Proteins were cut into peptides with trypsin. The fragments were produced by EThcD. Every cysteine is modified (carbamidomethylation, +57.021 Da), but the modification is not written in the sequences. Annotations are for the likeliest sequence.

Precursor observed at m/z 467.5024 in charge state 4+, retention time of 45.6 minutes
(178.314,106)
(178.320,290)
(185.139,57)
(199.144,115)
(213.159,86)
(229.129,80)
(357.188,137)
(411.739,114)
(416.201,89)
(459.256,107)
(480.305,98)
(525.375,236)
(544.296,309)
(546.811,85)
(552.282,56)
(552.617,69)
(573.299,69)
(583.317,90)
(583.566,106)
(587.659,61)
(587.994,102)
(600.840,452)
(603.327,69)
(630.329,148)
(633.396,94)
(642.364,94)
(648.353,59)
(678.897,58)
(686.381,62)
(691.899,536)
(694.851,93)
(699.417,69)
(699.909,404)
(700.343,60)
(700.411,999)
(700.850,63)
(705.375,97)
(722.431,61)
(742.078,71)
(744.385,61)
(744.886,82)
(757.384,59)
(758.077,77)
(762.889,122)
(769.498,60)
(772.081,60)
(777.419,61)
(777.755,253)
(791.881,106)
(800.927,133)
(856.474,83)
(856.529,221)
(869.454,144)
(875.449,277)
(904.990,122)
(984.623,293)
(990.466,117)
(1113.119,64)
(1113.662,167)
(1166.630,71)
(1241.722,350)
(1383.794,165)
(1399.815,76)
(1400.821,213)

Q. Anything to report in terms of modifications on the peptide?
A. No, none.

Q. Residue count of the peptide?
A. Number of residues: 17.

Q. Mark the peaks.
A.
213.16 b2
459.26 c5
480.31 z4
552.28 y15+++
552.62 y15+++ 13C
573.30 c6
630.33 c12++
648.35 z11++
686.38 c7
694.85 c13++
705.38 z12++
722.43 z6
744.39 c14++
744.89 c14++ 13C
762.89 z13++
800.93 c15++
869.45 c16++
990.47 c10

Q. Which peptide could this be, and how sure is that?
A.
- LVGGDNLCSGRLEVLHK, 99%

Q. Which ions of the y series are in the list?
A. y15.